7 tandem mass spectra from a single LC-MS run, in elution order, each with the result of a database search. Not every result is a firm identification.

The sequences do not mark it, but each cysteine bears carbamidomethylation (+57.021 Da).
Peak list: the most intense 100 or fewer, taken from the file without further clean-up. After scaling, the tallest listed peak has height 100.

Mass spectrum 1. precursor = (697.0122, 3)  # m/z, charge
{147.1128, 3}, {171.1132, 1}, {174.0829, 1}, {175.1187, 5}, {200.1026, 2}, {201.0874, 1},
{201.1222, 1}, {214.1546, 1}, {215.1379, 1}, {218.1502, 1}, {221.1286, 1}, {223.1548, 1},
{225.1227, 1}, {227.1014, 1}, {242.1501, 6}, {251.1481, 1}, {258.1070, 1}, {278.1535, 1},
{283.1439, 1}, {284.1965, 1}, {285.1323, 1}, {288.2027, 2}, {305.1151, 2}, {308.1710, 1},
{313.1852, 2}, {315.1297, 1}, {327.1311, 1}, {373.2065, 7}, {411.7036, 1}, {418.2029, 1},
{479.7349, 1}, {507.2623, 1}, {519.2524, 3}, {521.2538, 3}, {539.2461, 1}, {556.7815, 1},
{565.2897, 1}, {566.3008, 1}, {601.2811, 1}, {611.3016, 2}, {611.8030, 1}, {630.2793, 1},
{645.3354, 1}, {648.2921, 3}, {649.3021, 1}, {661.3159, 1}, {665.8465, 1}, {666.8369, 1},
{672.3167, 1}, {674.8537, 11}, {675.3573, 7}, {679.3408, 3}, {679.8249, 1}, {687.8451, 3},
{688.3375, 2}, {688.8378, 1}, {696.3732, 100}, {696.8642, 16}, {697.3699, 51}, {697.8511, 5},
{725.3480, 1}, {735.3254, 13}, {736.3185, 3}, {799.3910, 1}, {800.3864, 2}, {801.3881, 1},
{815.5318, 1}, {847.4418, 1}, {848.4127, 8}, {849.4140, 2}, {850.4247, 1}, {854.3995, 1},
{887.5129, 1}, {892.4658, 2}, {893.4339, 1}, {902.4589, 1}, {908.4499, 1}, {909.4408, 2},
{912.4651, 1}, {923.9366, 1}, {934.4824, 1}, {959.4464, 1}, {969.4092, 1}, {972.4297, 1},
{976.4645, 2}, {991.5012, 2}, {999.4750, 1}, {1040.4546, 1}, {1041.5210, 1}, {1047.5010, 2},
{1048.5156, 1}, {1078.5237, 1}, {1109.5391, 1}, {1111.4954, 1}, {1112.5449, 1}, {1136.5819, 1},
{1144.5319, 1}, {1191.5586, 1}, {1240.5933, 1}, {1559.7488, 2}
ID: LQAQKN(deam)DLEAQLSETQDR isolated at M+1
Estimated confidence: more likely than not, 75%
Could also be: LQAQ(deam)KNDLEAQLSETQDR isolated at M+1 - less likely, 15%
Protein: Myosin heavy chain, muscle (PSYICH_LOCUS1747, A0A9P0CBR1)
Peak annotations, assuming the first:
m/z 175.1187: y1
m/z 214.1546: a2
m/z 225.1227: b2-NH3
m/z 242.1501: b2
m/z 313.1852: b3
m/z 418.2029: y3
m/z 479.7349: y8-H2O^2
m/z 519.2524: y4
m/z 521.2538: b9^2
m/z 556.7815: b10^2
m/z 630.2793: y5-H2O
m/z 648.2921: y5
m/z 735.3254: y6
m/z 799.3910: b7
m/z 848.4127: y7
m/z 849.4140: y7 13C
m/z 850.4247: y7 13C2
m/z 912.4651: b8
m/z 923.9366: y16^2
m/z 959.4464: y8-NH3
m/z 976.4645: y8
m/z 1041.5210: b9
m/z 1047.5010: y9
m/z 1112.5449: b10
m/z 1240.5933: b11

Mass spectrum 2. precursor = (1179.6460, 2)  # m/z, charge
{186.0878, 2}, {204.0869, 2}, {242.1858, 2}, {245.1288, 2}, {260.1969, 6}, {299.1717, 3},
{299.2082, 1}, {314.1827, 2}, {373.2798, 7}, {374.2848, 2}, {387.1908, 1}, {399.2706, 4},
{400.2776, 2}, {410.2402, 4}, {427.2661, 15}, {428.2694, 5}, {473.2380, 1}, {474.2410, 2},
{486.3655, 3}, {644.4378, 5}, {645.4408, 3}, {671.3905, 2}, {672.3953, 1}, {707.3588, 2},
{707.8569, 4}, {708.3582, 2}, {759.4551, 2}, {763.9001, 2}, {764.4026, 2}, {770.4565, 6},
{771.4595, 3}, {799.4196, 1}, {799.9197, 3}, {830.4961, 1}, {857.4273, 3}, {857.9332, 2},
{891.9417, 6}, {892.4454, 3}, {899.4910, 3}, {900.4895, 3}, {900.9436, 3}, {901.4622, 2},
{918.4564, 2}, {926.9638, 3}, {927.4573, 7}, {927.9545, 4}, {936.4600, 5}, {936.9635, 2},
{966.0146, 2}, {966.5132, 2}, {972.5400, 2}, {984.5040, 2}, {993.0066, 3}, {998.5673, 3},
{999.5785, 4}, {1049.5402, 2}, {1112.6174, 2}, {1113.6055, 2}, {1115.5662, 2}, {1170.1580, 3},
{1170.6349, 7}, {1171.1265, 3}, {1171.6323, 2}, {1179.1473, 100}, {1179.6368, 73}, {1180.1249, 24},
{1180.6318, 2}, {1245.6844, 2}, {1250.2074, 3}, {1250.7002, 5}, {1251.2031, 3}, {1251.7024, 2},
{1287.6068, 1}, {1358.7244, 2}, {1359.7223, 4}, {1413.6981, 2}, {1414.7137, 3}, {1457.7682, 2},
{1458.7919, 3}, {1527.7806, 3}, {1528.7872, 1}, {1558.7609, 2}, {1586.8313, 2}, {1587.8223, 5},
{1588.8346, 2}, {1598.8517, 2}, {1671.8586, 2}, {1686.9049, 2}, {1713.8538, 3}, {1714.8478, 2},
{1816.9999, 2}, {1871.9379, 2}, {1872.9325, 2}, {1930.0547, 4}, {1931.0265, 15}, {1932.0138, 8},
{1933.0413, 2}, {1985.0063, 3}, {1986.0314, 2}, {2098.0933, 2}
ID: KGQLPFVEVN(deam)GDEIADSAIIIK isolated at M+1
Estimated confidence: more likely than not, 75%
Could also be: KGQLPFVEVNGDEIADSAIIIK isolated at M+2 - less likely, 15%
Protein: Failed axon connections (PSYICH_LOCUS10171, A0A9P0D4A9)
Peak annotations, assuming the first:
m/z 186.0878: int. GQ
m/z 242.1858: y2-H2O
m/z 245.1288: int. PF
m/z 260.1969: y2
m/z 299.1717: int. GQL
m/z 314.1827: b3
m/z 373.2798: y3
m/z 374.2848: y3 13C
m/z 387.1908: int. IADS
m/z 410.2402: b4-NH3
m/z 427.2661: b4
m/z 428.2694: b4 13C
m/z 486.3655: y4
m/z 644.4378: y6
m/z 645.4408: y6 13C
m/z 671.3905: b6
m/z 672.3953: b6 13C
m/z 707.8569: b13^2
m/z 708.3582: b13^2 13C
m/z 759.4551: y7
m/z 764.4026: b14^2
m/z 770.4565: b7
m/z 771.4595: b7 13C
m/z 799.9197: b15^2
m/z 830.4961: y8
m/z 857.4273: b16^2
m/z 857.9332: b16^2 13C
m/z 891.9417: b17-H2O^2
m/z 892.4454: b17-H2O^2 13C
m/z 899.4910: b8
m/z 900.4895: b8 13C
m/z 900.9436: b17^2
m/z 927.4573: b18-H2O^2
m/z 927.9545: b18-H2O^2 13C
m/z 936.4600: b18^2
m/z 936.9635: b18^2 13C
m/z 966.0146: y18^2
m/z 966.5132: y18^2 13C
m/z 984.5040: b19-NH3^2
m/z 993.0066: b19^2
m/z 998.5673: b9
m/z 999.5785: b9 13C
m/z 1049.5402: b20^2
m/z 1113.6055: b10
m/z 1170.1580: prec-H2O^2
m/z 1170.6349: b11
m/z 1171.6323: b11 13C
m/z 1179.1473: prec^2
m/z 1359.7223: y13
m/z 1414.7137: b13
m/z 1458.7919: y14
m/z 1527.7806: b14
m/z 1528.7872: b14 13C
m/z 1587.8223: y15
m/z 1588.8346: y15 13C
m/z 1686.9049: y16
m/z 1713.8538: b16
m/z 1714.8478: b16 13C
m/z 1871.9379: b18
m/z 1872.9325: b18 13C
m/z 1931.0265: y18
m/z 1932.0138: y18 13C
m/z 1985.0063: b19
m/z 2098.0933: b20

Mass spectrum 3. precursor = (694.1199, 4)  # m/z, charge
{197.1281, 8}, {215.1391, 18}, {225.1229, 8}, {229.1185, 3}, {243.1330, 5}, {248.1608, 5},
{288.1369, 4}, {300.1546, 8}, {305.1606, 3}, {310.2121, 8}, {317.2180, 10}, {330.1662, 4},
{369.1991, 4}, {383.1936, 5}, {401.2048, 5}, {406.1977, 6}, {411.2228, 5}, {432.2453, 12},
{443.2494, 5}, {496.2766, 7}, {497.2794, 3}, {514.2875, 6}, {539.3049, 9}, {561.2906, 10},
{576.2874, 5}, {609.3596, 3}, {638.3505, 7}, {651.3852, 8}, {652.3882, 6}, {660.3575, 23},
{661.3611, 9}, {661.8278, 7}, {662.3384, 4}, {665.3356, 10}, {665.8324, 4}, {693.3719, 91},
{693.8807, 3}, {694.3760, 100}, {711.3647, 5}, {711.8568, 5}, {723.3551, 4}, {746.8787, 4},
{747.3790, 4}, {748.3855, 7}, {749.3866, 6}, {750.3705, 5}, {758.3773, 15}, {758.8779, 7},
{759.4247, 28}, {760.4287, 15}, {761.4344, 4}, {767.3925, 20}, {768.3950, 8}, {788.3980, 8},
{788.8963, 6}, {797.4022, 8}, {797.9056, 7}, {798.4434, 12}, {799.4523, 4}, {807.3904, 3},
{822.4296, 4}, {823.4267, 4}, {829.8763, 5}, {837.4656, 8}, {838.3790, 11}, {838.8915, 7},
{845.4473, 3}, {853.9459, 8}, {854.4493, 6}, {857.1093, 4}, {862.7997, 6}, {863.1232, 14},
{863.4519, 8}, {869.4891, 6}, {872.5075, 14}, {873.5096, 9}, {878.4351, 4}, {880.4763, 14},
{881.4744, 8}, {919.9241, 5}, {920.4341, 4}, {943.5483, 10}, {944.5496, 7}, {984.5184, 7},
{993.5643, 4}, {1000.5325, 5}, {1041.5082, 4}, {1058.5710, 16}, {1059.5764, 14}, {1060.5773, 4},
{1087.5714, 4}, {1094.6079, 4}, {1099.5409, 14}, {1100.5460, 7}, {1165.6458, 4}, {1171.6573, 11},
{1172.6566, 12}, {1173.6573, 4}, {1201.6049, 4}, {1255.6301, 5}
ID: SVPGGHNLFVQDKEVATLIENLYTK isolated at M+1
Estimated confidence: highly likely, 90%
Molecular formula: C125H198N32O39 | Bonds covered: 8 of 24 | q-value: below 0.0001 | Protein: CLIC N-terminal domain-containing protein (PSYICH_LOCUS9145, A0A9P0CY72)
Peak annotations:
m/z 248.1608: y2
m/z 411.2228: y3
m/z 638.3505: y5
m/z 750.3705: y6-NH3
m/z 767.3925: y6
m/z 768.3950: y6 13C
m/z 880.4763: y7
m/z 881.4744: y7 13C
m/z 993.5643: y8
m/z 1094.6079: y9
m/z 1165.6458: y10

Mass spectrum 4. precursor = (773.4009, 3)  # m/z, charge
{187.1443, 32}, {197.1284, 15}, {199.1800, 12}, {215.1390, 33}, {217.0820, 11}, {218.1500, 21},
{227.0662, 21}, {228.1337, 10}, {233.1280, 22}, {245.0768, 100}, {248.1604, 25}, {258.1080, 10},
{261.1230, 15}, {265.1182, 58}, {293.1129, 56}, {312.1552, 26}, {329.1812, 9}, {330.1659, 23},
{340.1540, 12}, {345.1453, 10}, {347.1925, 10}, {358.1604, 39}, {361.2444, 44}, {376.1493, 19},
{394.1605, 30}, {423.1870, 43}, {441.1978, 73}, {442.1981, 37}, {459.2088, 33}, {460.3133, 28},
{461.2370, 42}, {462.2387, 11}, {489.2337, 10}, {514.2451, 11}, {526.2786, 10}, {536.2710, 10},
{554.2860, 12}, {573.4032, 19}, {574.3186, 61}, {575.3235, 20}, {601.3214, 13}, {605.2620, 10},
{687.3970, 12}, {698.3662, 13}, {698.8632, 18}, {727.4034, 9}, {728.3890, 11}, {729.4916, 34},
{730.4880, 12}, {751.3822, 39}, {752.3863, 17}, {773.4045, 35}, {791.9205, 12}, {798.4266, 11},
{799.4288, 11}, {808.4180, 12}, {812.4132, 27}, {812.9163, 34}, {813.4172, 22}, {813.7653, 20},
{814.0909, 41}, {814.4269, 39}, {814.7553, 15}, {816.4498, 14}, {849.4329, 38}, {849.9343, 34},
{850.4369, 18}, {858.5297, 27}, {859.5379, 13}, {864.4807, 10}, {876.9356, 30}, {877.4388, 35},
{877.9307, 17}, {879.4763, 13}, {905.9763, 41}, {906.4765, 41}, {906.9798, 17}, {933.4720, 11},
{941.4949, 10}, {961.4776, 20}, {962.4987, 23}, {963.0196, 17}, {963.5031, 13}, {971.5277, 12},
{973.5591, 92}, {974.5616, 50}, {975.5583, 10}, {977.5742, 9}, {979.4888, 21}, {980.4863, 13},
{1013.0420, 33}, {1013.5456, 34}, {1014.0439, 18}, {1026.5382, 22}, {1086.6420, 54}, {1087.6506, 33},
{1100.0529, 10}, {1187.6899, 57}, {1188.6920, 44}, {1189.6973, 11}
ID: YETLIDELSNIFKPQHQNK isolated at M+1
Estimated confidence: almost certain, 99%
Molecular formula: C104H161N27O33 | Bonds covered: 10 of 18 | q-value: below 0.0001 | Protein: AMP deaminase (PSYICH_LOCUS11992, A0A9P0D8Z4)
Peak annotations:
m/z 265.1182: a2
m/z 293.1129: b2
m/z 376.1493: b3-H2O
m/z 394.1605: b3
m/z 489.2337: b4-H2O
m/z 526.2786: y4
m/z 727.4034: y12^2
m/z 751.3822: y6
m/z 752.3863: y6 13C
m/z 791.9205: y13^2
m/z 849.4329: y14^2
m/z 849.9343: y14^2 13C
m/z 850.4369: y14^2 13C2
m/z 879.4763: y7
m/z 905.9763: y15^2
m/z 906.4765: y15^2 13C
m/z 906.9798: y15^2 13C2
m/z 1013.0420: y17^2
m/z 1013.5456: y17^2 13C
m/z 1014.0439: y17^2 13C2
m/z 1026.5382: y8

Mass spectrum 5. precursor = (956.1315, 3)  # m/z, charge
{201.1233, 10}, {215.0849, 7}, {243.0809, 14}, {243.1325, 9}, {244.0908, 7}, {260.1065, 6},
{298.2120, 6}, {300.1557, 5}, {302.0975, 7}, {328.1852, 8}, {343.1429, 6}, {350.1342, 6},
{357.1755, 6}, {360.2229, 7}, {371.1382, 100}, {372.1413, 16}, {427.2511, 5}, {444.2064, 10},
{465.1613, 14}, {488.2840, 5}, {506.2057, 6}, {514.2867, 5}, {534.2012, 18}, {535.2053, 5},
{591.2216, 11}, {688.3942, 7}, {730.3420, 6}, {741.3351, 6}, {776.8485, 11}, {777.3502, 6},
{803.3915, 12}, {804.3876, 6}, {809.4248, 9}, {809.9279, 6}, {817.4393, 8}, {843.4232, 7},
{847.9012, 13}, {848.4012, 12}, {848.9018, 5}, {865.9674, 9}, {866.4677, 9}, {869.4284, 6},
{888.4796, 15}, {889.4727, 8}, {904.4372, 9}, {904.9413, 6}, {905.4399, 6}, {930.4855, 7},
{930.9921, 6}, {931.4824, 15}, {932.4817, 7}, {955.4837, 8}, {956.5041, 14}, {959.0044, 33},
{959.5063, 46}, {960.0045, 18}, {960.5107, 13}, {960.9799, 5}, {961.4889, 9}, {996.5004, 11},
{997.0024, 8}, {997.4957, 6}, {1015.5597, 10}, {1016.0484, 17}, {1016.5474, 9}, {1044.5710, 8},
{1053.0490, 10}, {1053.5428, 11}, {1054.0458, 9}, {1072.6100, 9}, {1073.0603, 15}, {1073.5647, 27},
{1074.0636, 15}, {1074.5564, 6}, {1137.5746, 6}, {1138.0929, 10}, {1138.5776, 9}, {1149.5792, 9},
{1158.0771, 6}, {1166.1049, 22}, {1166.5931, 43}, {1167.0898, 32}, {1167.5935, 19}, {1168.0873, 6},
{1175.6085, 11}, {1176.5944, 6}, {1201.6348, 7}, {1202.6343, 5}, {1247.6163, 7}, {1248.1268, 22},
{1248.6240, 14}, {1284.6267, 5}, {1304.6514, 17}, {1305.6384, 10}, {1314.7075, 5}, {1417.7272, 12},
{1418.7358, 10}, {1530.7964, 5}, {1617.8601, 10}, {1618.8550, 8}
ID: QMQYGEDLGELSPIEMLKEQELER isolated at M+1
Estimated confidence: highly likely, 90%
Molecular formula: C122H197N31O44S2 | Bonds covered: 7 of 23 | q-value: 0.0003 | Protein: Uncharacterized protein (PSYICH_LOCUS1702, A0A9P0CBI3)
Peak annotations:
m/z 243.0809: b2-NH3
m/z 260.1065: b2
m/z 300.1557: int. LGE
m/z 302.0975: int. GED
m/z 350.1342: int. YGE
m/z 371.1382: b3-NH3
m/z 372.1413: b3-NH3 13C
m/z 465.1613: int. YGED
m/z 534.2012: b4-NH3
m/z 535.2053: b4-NH3 13C
m/z 591.2216: b5-NH3
m/z 803.3915: y6
m/z 804.3876: y6 13C
m/z 869.4284: y22^3
m/z 931.4824: y7
m/z 932.4817: y7 13C
m/z 1044.5710: y8
m/z 1175.6085: y9
m/z 1304.6514: y10
m/z 1417.7272: y11
m/z 1418.7358: y11 13C

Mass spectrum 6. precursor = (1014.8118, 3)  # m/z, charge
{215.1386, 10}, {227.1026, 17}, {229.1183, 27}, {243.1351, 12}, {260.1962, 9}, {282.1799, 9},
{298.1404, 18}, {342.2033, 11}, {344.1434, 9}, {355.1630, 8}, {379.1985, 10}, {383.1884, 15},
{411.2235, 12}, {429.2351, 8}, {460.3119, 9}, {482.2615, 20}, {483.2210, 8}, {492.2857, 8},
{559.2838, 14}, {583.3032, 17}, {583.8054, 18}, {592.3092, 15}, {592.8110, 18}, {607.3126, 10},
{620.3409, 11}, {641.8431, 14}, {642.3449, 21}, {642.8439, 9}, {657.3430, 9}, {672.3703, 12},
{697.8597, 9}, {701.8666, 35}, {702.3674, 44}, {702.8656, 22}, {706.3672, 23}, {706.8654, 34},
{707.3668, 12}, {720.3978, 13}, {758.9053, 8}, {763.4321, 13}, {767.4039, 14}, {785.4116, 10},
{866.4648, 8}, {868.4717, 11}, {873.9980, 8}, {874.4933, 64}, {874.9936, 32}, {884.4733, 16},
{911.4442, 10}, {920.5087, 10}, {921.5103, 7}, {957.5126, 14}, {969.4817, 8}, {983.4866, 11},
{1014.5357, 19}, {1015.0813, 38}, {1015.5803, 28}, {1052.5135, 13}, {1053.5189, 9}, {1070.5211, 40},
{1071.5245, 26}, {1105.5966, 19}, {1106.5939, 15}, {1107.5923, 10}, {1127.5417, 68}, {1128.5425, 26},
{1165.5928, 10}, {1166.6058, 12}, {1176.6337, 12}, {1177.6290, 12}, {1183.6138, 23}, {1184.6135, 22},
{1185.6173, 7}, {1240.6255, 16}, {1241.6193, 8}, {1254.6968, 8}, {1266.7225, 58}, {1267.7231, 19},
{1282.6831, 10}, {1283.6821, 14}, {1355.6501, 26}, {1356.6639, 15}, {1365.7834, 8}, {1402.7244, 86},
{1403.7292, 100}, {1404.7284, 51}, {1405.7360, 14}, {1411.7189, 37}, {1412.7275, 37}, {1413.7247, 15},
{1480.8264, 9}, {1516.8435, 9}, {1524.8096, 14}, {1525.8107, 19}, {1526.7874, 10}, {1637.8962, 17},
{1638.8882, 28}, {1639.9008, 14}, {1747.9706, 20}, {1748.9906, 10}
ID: IESVVEQVGECVEDIDLGSDTFCSLIK isolated at M+1
Estimated confidence: more likely than not, 70%
Peak annotations:
m/z 215.1386: a2
m/z 243.1351: b2
m/z 260.1962: y2
m/z 342.2033: int. IDL
m/z 344.1434: int. VED
m/z 411.2235: b4-H2O
m/z 429.2351: b4
m/z 460.3119: y4
m/z 620.3409: y5
m/z 657.3430: b6
m/z 767.4039: y6
m/z 785.4116: b7
m/z 866.4648: b8-H2O
m/z 868.4717: y7
m/z 884.4733: b8
m/z 983.4866: y8
m/z 1052.5135: b10-H2O
m/z 1053.5189: b10-H2O 13C
m/z 1070.5211: b10
m/z 1071.5245: b10 13C
m/z 1127.5417: y10
m/z 1128.5425: y10 13C
m/z 1240.6255: y11
m/z 1241.6193: y11 13C
m/z 1355.6501: y12
m/z 1356.6639: y12 13C

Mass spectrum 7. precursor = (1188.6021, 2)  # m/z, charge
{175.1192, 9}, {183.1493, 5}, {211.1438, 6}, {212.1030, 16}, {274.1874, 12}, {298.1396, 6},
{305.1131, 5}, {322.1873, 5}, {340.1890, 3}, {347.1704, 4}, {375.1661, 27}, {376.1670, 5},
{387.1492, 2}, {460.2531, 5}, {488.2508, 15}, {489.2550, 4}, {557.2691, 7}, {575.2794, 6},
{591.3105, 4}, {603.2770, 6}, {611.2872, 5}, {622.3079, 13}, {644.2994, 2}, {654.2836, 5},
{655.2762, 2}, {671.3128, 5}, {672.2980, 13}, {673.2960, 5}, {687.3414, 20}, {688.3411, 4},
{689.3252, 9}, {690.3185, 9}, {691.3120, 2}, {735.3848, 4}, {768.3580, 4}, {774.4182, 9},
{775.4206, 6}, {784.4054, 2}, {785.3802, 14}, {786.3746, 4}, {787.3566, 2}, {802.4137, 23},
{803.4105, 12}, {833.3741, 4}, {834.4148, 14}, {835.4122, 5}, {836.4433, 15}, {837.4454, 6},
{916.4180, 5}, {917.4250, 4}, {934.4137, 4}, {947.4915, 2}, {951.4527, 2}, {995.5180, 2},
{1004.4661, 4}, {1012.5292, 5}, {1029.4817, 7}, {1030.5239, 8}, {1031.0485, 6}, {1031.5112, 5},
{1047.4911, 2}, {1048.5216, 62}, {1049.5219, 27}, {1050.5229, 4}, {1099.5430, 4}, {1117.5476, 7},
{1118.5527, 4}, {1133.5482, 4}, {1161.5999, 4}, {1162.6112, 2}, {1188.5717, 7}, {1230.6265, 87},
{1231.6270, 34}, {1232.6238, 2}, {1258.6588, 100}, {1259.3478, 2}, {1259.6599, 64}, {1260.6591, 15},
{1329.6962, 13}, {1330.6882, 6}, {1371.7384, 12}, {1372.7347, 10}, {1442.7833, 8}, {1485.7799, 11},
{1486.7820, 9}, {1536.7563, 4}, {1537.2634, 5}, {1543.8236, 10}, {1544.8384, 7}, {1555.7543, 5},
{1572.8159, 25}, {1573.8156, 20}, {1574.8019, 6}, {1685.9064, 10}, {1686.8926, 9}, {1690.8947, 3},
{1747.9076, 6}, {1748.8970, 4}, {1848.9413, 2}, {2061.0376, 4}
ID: DSIPNYLSNLPIPDTIGGWFR isolated at M+1
Estimated confidence: highly likely, 90%
Molecular formula: C110H163N27O32 | Bonds covered: 15 of 20 | Protein: CDGSH iron-sulfur domain-containing protein 2 homologue (PSYICH_LOCUS2289, A0A9P0CHN1)
Peak annotations:
m/z 175.1192: y1
m/z 183.1493: int. IP-CO
m/z 211.1438: int. IP
m/z 212.1030: int. PN
m/z 298.1396: b3-H2O
m/z 322.1873: y2
m/z 375.1661: int. PNY
m/z 376.1670: int. PNY 13C
m/z 488.2508: int. IPNY
m/z 489.2550: int. IPNY 13C
m/z 575.2794: int. PNYLS
m/z 622.3079: y5
m/z 672.2980: b6-H2O
m/z 673.2960: b6-H2O 13C
m/z 689.3252: int. PNYLSN
m/z 690.3185: b6
m/z 735.3848: y6
m/z 785.3802: b7-H2O
m/z 836.4433: y7
m/z 837.4454: y7 13C
m/z 951.4527: y8
m/z 1004.4661: b9
m/z 1030.5239: y18^2
m/z 1031.5112: y9-NH3
m/z 1048.5216: y9
m/z 1049.5219: y9 13C
m/z 1050.5229: y9 13C2
m/z 1099.5430: b10-H2O
m/z 1117.5476: b10
m/z 1118.5527: b10 13C
m/z 1161.5999: y10
m/z 1162.6112: y10 13C
m/z 1258.6588: y11
m/z 1259.6599: y11 13C
m/z 1260.6591: y11 13C2
m/z 1371.7384: y12
m/z 1372.7347: y12 13C
m/z 1485.7799: y13
m/z 1486.7820: y13 13C
m/z 1572.8159: y14
m/z 1573.8156: y14 13C
m/z 1685.9064: y15
m/z 1848.9413: y16

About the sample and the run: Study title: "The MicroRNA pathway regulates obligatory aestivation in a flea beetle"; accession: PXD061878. The sample was taken from Psylliodes chrysocephalus. Conditions of this sample: material: whole body, adult females (pool of 4). Digest: trypsin. The mass spectrometer used was Q Exactive, with HCD as the fragmentation method.